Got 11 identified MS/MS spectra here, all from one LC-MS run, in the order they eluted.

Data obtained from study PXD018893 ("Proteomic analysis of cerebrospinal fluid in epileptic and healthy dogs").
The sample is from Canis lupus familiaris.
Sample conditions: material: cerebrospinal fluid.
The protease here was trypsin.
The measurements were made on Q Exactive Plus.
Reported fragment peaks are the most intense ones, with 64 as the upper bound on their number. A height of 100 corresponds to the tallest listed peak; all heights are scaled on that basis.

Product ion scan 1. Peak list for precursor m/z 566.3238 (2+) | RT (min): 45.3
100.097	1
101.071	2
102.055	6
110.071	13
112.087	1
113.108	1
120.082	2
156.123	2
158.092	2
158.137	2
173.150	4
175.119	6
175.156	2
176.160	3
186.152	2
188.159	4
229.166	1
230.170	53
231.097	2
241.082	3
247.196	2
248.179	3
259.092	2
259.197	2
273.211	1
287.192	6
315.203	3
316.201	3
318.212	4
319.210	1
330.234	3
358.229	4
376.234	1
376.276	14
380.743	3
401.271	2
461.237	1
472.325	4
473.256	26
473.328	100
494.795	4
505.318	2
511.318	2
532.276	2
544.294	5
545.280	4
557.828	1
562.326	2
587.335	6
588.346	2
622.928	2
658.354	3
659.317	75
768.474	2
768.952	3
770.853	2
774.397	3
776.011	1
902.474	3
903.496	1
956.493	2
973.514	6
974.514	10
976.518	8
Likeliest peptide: [TMT6plex]-GADADPK[TMT6plex] [almost certain, 98%]
Precursor mass error: -0.6 ppm
Explained intensity: 64%
Cleavages seen: 6 of 6
Protein's organism: Canis lupus
Order not fixed by the main ion series: none
Peak assignments:
m/z 376.276: y1
m/z 473.328: y2
m/z 287.192: b1
m/z 358.229: b2
m/z 473.256: b3
m/z 544.294: b4
m/z 659.317: b5
m/z 259.197: a1
m/z 330.234: a2
m/z 230.170: whole tag

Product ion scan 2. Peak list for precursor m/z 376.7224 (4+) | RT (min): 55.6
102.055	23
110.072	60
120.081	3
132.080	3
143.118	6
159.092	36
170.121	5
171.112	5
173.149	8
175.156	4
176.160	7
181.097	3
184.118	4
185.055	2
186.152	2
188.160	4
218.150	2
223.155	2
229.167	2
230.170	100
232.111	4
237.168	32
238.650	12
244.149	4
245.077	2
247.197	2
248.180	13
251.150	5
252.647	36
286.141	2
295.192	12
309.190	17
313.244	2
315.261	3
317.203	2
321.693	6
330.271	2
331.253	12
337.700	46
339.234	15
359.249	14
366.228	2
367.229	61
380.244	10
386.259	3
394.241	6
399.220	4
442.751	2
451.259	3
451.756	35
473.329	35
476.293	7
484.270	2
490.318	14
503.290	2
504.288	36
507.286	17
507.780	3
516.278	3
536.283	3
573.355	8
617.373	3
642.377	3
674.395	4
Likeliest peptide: [TMT6plex]-HHLGLDEPK[TMT6plex] [almost certain, 99%]
Precursor mass error: -0.4 ppm
Explained intensity: 72%
Cleavages seen: 7 of 8
Order not fixed by the main ion series: P8-K9
Peak assignments:
m/z 473.329: y2
m/z 237.168: y2^2
m/z 367.229: b1
m/z 184.118: b1^2
m/z 504.288: b2
m/z 252.647: b2^2
m/z 617.373: b3
m/z 309.190: b3^2
m/z 674.395: b4
m/z 337.700: b4^2
m/z 394.241: b5^2
m/z 451.756: b6^2
m/z 516.278: b7^2
m/z 359.249: y1-17
m/z 442.751: b6-18^2
m/z 339.234: a1
m/z 476.293: a2
m/z 143.118: internal-LG-28
m/z 171.112: internal-LG
m/z 223.155: internal-HL-28
m/z 245.077: internal-DE
m/z 251.150: internal-HL
m/z 286.141: internal-GLD
m/z 399.220: internal-LGLD
m/z 102.055: Imm-E
m/z 110.072: Imm-H
m/z 230.170: whole tag

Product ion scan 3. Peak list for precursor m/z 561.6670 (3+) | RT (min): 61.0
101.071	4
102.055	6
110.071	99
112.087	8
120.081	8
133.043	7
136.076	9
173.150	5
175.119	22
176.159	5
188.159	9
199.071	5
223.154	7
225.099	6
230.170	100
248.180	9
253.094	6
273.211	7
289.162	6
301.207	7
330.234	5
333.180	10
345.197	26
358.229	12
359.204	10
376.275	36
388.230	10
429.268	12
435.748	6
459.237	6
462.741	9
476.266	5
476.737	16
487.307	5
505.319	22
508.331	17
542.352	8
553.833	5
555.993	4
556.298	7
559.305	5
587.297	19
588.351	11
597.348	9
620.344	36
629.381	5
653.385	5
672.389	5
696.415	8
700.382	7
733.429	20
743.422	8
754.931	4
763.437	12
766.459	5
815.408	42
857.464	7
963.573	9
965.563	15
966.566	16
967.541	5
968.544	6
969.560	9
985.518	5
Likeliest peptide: [TMT6plex]-GAAISNNIVVRPSR [highly likely, 90%]
Precursor mass error: +0.1 ppm
Explained intensity: 27%
Cleavages seen: 8 of 13
Protein's organism: Canis lupus
Order not fixed by the main ion series: G1-A2, I8-R11, P12-S13
Peak assignments:
m/z 175.119: y1
m/z 359.204: y3
m/z 358.229: b2
m/z 429.268: b3
m/z 542.352: b4
m/z 629.381: b5
m/z 743.422: b6
m/z 857.464: b7
m/z 754.931: b13^2
m/z 597.348: y5-17
m/z 696.415: y6-17
m/z 330.234: a2
m/z 555.993: p-17^3
m/z 112.087: Imm-R-17
m/z 230.170: whole tag

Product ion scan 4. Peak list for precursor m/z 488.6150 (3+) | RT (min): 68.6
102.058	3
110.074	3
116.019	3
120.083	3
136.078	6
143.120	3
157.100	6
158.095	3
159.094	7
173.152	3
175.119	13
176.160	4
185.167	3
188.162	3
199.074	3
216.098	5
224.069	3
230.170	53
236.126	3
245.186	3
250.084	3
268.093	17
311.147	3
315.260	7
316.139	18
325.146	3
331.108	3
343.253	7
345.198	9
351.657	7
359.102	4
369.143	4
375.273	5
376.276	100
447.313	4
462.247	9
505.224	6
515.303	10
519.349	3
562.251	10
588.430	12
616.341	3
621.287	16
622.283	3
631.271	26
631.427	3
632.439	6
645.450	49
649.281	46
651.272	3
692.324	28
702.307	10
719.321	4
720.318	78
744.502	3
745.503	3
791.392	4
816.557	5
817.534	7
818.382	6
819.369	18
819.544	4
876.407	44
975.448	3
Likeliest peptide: [TMT6plex]-DC[Carbamidomethyl]GSAVGVIK[TMT6plex] [almost certain, 99%]
Precursor mass error: +0.8 ppm
Explained intensity: 66%
Cleavages seen: 9 of 9
Order not fixed by the main ion series: none
Peak assignments:
m/z 376.276: y1
m/z 245.186: y2^2
m/z 588.430: y3
m/z 645.450: y4
m/z 345.198: b1
m/z 505.224: b2
m/z 562.251: b3
m/z 649.281: b4
m/z 720.318: b5
m/z 876.407: b7
m/z 631.271: b4-18
m/z 702.307: b5-18
m/z 621.287: a4
m/z 692.324: a5
m/z 216.098: internal-GSA
m/z 230.170: whole tag

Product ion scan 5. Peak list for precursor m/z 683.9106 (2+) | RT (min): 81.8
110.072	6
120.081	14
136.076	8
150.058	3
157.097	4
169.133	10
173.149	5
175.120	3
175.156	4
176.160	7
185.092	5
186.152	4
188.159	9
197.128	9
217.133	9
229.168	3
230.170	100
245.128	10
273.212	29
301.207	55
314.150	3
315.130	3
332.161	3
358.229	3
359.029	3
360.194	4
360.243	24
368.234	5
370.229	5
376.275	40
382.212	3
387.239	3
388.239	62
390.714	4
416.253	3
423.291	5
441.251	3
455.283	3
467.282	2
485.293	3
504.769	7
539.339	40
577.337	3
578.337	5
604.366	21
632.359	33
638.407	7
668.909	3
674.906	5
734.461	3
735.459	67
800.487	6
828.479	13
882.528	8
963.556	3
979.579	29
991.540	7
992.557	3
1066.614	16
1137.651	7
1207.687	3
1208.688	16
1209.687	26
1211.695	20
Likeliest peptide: [TMT6plex]-ASPFPVYK[TMT6plex] [almost certain, 99%]
Precursor mass error: +0.3 ppm
Explained intensity: 79%
Cleavages seen: 7 of 7
Order not fixed by the main ion series: none
Peak assignments:
m/z 376.275: y1
m/z 539.339: y2
m/z 638.407: y3
m/z 735.459: y4
m/z 368.234: y4^2
m/z 882.528: y5
m/z 979.579: y6
m/z 1066.614: y7
m/z 301.207: b1
m/z 388.239: b2
m/z 485.293: b3
m/z 632.359: b4
m/z 828.479: b6
m/z 991.540: b7
m/z 370.229: b2-18
m/z 467.282: b3-18
m/z 273.212: a1
m/z 360.243: a2
m/z 604.366: a4
m/z 800.487: a6
m/z 674.906: p-18^2
m/z 157.097: internal-SP-28
m/z 169.133: internal-PV-28
m/z 185.092: internal-SP
m/z 197.128: internal-PV
m/z 217.133: internal-PF-28
m/z 245.128: internal-PF
m/z 314.150: internal-SPF-18
m/z 332.161: internal-SPF
m/z 360.194: internal-PVY
m/z 441.251: internal-PFPV
m/z 120.081: Imm-F
m/z 136.076: Imm-Y
m/z 230.170: whole tag

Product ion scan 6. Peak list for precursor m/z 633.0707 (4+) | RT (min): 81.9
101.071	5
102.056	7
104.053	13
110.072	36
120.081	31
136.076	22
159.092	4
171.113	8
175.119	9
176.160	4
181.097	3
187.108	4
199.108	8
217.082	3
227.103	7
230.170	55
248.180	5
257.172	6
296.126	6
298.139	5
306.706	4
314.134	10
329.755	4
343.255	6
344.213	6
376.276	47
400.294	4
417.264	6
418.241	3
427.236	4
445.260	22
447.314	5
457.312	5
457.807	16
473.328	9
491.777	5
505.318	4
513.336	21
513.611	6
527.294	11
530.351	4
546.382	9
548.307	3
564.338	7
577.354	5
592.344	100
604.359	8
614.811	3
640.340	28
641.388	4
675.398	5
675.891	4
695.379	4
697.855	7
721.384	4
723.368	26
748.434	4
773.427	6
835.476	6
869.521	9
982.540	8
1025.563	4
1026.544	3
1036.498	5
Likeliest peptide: [TMT6plex]-NTFMPTDVDPEAFGHQHK[TMT6plex] [almost certain, 99%]
Precursor mass error: +0.5 ppm
Explained intensity: 60%
Cleavages seen: 12 of 17
Order not fixed by the main ion series: F3-M4, P5-D7, P10-E11, G14-H15
Peak assignments:
m/z 376.276: y1
m/z 513.336: y2
m/z 257.172: y2^2
m/z 641.388: y3
m/z 835.476: y5
m/z 418.241: y5^2
m/z 982.540: y6
m/z 491.777: y6^2
m/z 527.294: y7^2
m/z 640.340: y9^2
m/z 427.236: y9^3
m/z 697.855: y10^2
m/z 344.213: b1
m/z 445.260: b2
m/z 723.368: b4
m/z 1036.498: b7
m/z 417.264: a2
m/z 564.338: a3
m/z 695.379: a4
m/z 171.113: internal-PT-28
m/z 181.097: internal-PT-18
m/z 199.108: internal-PT
m/z 217.082: internal-TD
m/z 227.103: internal-PE
m/z 296.126: internal-PTD-18
m/z 298.139: internal-PEA
m/z 314.134: internal-PTD
m/z 101.071: Imm-Q
m/z 102.056: Imm-E
m/z 104.053: Imm-M
m/z 110.072: Imm-H
m/z 120.081: Imm-F
m/z 230.170: whole tag

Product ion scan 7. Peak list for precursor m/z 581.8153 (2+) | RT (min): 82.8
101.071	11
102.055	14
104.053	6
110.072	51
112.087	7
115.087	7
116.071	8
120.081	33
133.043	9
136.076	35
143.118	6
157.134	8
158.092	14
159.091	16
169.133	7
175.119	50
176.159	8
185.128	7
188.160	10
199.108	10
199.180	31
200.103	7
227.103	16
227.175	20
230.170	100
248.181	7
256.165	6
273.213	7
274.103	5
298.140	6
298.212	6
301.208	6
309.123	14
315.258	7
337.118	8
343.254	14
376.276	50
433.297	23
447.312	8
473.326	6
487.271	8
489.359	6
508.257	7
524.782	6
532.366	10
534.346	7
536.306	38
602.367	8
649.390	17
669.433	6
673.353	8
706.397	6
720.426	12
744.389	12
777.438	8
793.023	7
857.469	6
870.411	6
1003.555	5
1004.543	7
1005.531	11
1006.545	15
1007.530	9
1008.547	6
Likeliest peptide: [TMT6plex]-GEAWALMR [highly likely, 90%]
Precursor mass error: -0.6 ppm
Explained intensity: 27%
Cleavages seen: 5 of 7
Order not fixed by the main ion series: G1-A3
Peak assignments:
m/z 175.119: y1
m/z 487.271: b3
m/z 673.353: b4
m/z 744.389: b5
m/z 857.469: b6
m/z 158.092: y1-17
m/z 102.055: Imm-E
m/z 104.053: Imm-M
m/z 112.087: Imm-R-17
m/z 159.091: Imm-W
m/z 230.170: whole tag

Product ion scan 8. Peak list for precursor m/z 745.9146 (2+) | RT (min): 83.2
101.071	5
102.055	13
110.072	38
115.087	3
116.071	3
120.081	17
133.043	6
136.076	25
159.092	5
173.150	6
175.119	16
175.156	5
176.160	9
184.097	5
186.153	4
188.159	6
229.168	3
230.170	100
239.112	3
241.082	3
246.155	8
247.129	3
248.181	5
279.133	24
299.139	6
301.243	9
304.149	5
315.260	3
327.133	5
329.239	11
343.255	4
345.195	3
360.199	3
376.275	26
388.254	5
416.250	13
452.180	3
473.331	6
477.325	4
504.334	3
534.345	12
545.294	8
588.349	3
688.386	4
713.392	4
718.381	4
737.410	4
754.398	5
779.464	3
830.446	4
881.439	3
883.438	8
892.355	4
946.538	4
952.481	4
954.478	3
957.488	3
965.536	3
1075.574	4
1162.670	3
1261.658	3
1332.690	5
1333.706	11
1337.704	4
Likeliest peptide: [TMT6plex]-WESDPLGTK[TMT6plex] [almost certain, 99%]
Precursor mass error: -2.4 ppm
Explained intensity: 37%
Cleavages seen: 5 of 8
Order not fixed by the main ion series: S3-L6
Peak assignments:
m/z 376.275: y1
m/z 477.325: y2
m/z 534.345: y3
m/z 946.538: y7
m/z 1075.574: y8
m/z 416.250: b1
m/z 545.294: b2
m/z 957.488: b6
m/z 388.254: a1
m/z 737.410: p-17^2
m/z 102.055: Imm-E
m/z 159.092: Imm-W
m/z 230.170: whole tag
Likely also present: [TMT6plex]-FTFEEAEEEC[Carbamidomethyl]ENQDAR, charge 3, m/z 744.99; its peaks: y1 175.119, y2 246.155, b4 754.398, b5 883.438, y7 892.355, b6 954.478

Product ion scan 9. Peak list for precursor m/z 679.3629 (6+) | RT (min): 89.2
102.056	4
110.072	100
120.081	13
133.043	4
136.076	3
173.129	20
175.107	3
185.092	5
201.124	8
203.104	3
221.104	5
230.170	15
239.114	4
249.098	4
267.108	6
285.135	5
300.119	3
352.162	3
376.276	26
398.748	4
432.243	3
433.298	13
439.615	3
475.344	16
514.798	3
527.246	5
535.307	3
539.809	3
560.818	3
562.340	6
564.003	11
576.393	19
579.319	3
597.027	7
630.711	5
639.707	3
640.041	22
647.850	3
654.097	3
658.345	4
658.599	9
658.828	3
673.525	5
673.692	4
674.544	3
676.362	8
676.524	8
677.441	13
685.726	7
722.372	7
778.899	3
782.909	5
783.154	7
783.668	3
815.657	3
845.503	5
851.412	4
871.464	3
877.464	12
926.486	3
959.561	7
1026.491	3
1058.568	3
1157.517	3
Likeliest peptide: [TMT6plex]-GK[TMT6plex]WEK[TMT6plex]PFEVEHTTEEDFHVDEHTTVK[TMT6plex] [almost certain, 99%]
Precursor mass error: +3.4 ppm
Explained intensity: 74%
Cleavages seen: 14 of 25
Order not fixed by the main ion series: G1-K5, P6-E8, T12-E15, D20-H22
Peak assignments:
m/z 376.276: y1
m/z 475.344: y2
m/z 576.393: y3
m/z 677.441: y4
m/z 1058.568: y7
m/z 579.319: y8^2
m/z 647.850: y9^2
m/z 778.899: y11^2
m/z 439.615: b5^3
m/z 845.503: b8^2
m/z 564.003: b8^3
m/z 597.027: b9^3
m/z 640.041: b10^3
m/z 685.726: b11^3
m/z 877.464: b16^3
m/z 926.486: b17^3
m/z 398.748: y5-18^2
m/z 676.362: p-18^6
m/z 676.524: p-17^6
m/z 173.129: internal-TV-28
m/z 175.107: internal-TT-28
m/z 185.092: internal-TT-18
m/z 201.124: internal-TV
m/z 203.104: internal-TT
m/z 221.104: internal-HT-18
m/z 239.114: internal-HT
m/z 249.098: internal-EH-18
m/z 267.108: internal-EH
m/z 285.135: internal-FH
m/z 352.162: internal-HVD
m/z 102.056: Imm-E
m/z 110.072: Imm-H
m/z 120.081: Imm-F
m/z 230.170: whole tag

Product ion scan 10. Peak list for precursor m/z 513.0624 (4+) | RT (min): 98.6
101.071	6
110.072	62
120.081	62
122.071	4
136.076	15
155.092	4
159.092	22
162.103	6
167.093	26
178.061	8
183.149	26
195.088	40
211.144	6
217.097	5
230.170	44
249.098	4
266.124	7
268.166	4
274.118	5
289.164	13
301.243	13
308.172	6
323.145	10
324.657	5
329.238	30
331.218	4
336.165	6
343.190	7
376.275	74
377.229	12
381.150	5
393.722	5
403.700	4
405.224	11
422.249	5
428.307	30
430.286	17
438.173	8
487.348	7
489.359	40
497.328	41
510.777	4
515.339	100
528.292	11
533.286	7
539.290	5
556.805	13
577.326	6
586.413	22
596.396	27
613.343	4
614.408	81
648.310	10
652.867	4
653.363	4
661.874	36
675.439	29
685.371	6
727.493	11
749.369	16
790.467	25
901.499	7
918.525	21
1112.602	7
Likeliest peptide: [TMT6plex]-VVSVLPIGHQDWLK[TMT6plex] [almost certain, 99%]
Precursor mass error: +0.8 ppm
Explained intensity: 80%
Cleavages seen: 13 of 13
Order not fixed by the main ion series: none
Peak assignments:
m/z 376.275: y1
m/z 489.359: y2
m/z 675.439: y3
m/z 790.467: y4
m/z 918.525: y5
m/z 528.292: y6^2
m/z 1112.602: y7
m/z 556.805: y7^2
m/z 613.343: y8^2
m/z 661.874: y9^2
m/z 329.238: b1
m/z 428.307: b2
m/z 515.339: b3
m/z 614.408: b4
m/z 727.493: b5
m/z 901.499: y5-17
m/z 652.867: y9-18^2
m/z 653.363: y9-17^2
m/z 497.328: b3-18
m/z 596.396: b4-18
m/z 301.243: a1
m/z 487.348: a3
m/z 586.413: a4
m/z 167.093: internal-GH-28
m/z 183.149: internal-LP-28
m/z 195.088: internal-GH
m/z 211.144: internal-LP
m/z 266.124: internal-HQ
m/z 268.166: internal-PIG
m/z 308.172: internal-IGH
m/z 323.145: internal-GHQ
m/z 381.150: internal-HQD
m/z 405.224: internal-PIGH
m/z 438.173: internal-GHQD
m/z 533.286: internal-PIGHQ
m/z 648.310: internal-PIGHQD
m/z 101.071: Imm-Q
m/z 110.072: Imm-H
m/z 159.092: Imm-W
m/z 230.170: whole tag

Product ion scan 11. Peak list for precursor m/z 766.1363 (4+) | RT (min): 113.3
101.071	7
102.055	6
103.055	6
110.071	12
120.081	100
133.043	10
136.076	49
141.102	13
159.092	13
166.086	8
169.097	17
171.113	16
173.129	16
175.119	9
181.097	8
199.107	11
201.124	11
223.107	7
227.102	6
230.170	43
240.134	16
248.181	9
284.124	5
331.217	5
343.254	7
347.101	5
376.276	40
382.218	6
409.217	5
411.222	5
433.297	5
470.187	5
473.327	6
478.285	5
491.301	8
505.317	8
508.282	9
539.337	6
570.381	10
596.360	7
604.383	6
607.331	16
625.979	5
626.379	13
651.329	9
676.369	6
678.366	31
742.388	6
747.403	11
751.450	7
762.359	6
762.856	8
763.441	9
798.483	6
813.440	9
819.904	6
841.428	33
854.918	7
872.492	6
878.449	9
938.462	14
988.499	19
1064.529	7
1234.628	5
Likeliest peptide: [TMT6plex]-TFEAYFPTPAALC[Carbamidomethyl]EGIWDHSYK[TMT6plex] [almost certain, 99%]
Precursor mass error: +2.1 ppm
Explained intensity: 69%
Cleavages seen: 15 of 21
Protein's organism: Canis lupus
Order not fixed by the main ion series: P7-T8, P9-L12, C13-E14, G15-I16
Peak assignments:
m/z 376.276: y1
m/z 539.337: y2
m/z 626.379: y3
m/z 382.218: y4^2
m/z 878.449: y5
m/z 1064.529: y6
m/z 1234.628: y8
m/z 762.359: y10^2
m/z 938.462: y14^2
m/z 625.979: y14^3
m/z 331.217: b1
m/z 478.285: b2
m/z 607.331: b3
m/z 678.366: b4
m/z 841.428: b5
m/z 988.499: b6
m/z 141.102: internal-PA-28
m/z 169.097: internal-PA
m/z 171.113: internal-GI
m/z 181.097: internal-PT-18
m/z 199.107: internal-PT
m/z 240.134: internal-PAA
m/z 347.101: internal-C[Carbamidomethyl]EG
m/z 102.055: Imm-E
m/z 110.071: Imm-H
m/z 120.081: Imm-F
m/z 133.043: Imm-C(cam)
m/z 136.076: Imm-Y
m/z 159.092: Imm-W
m/z 230.170: whole tag
m/z 762.856: y10^2+i